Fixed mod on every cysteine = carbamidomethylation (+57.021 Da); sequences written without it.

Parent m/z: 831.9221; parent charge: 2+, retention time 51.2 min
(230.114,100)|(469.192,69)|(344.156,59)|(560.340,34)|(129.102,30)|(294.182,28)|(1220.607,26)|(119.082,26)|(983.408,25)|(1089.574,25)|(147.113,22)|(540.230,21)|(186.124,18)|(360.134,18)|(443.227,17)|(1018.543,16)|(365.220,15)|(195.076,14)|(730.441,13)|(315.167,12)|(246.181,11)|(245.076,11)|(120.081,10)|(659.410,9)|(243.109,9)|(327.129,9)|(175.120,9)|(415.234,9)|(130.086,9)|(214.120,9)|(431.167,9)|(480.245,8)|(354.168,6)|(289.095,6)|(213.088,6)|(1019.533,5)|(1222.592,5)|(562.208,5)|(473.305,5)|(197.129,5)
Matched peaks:
mz,ion
147.113,y1
246.181,y2
473.305,y4
560.340,y5
659.410,y6
730.441,y7
1018.543,y9
1089.574,y10
1220.607,y11
230.114,b2
344.156,b3
443.227,b4
129.102,y1-H2O
130.086,y1-NH3
213.088,b2-NH3
327.129,b3-NH3
186.124,int. NV-CO
214.120,int. NV
243.109,int. QN
289.095,int. CQ
315.167,int. SNI
360.134,int. ACQ
Assignment: TQNVMACQAVSNIVK
Probability correct: 0.99
Mods: only the fixed ones | Theoretical neutral mass: 1661.8229 Da | Mass error: +4.0 ppm | Backbone bonds with an ion: 11 of 14 | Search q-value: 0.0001 | Observed mass: 1661.830 Da | Residues whose order the peaks leave open: T1-Q2, C7-Q8, N12-I13

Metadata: The sample was sourced from Arabidopsis thaliana. The sample: strain: Col-0; material: roots; treatment: naphthyl acetic acid; dose: 5 µM; time: 3 days after treatment (17 days growth); medium: 0.3x Murashige and Skoog, 1% sucrose, liquid; extract: anti-GFP co-immunoprecipitation of crosslinked microsomes. Digestion enzyme: trypsin. Spectra were acquired on Q Exactive.